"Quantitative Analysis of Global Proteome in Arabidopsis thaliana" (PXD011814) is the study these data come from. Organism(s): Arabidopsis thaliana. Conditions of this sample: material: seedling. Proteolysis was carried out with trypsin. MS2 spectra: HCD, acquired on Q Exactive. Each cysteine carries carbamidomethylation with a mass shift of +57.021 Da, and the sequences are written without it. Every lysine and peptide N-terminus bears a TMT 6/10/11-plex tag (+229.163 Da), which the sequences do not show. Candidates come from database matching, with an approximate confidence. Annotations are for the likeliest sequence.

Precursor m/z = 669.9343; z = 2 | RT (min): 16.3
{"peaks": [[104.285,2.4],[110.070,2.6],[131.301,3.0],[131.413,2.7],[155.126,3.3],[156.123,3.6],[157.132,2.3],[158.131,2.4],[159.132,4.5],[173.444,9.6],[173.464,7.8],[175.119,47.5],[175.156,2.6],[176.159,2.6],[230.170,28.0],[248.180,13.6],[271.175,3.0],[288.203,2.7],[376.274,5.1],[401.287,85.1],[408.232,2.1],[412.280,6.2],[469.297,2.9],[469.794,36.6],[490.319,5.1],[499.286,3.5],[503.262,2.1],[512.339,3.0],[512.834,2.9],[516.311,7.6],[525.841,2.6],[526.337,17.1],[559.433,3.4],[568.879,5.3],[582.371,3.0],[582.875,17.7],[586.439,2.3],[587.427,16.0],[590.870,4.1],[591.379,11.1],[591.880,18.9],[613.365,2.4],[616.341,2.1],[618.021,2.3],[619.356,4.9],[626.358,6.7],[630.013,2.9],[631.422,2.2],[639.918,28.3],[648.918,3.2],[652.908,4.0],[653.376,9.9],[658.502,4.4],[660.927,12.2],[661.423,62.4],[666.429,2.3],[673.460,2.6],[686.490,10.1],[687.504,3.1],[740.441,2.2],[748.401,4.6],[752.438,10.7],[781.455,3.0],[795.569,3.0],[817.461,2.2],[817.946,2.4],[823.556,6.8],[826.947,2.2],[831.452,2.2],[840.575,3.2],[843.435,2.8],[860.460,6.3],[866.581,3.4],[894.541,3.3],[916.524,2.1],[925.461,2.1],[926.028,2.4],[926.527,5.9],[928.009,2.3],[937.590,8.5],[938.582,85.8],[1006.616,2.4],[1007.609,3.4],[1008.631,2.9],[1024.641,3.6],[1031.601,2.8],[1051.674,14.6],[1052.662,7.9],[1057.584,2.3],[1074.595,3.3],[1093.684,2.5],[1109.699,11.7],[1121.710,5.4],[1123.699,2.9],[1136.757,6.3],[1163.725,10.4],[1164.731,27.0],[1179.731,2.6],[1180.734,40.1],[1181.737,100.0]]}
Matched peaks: 175.12 y1+; 288.20 y2+; 401.29 y3+; 516.31 y4+; 653.38 y5+; 752.44 y6+; 587.43 b1+; 686.49 b2+; 823.56 b3+; 938.58 b4+; 469.79 b4++; 1051.67 b5+; 526.34 b5++; 582.88 b6++; 271.18 y2-NH3+; 499.29 y4-NH3+; 559.43 a1+; 658.50 a2+; 795.57 a3+; 660.93 precursor-H2O++; 661.42 precursor-NH3++; 110.07 imm H; 230.17 tag ion
Proposed peptides:
1) KVHDLLR (very high, 99%)
Mods: only the fixed ones | Monoisotopic mass: 1337.8549 Da | Error: -0.6 ppm | Explained intensity: 49% | Precursor neutral mass: 1337.854 Da | Stretches of unproven order: none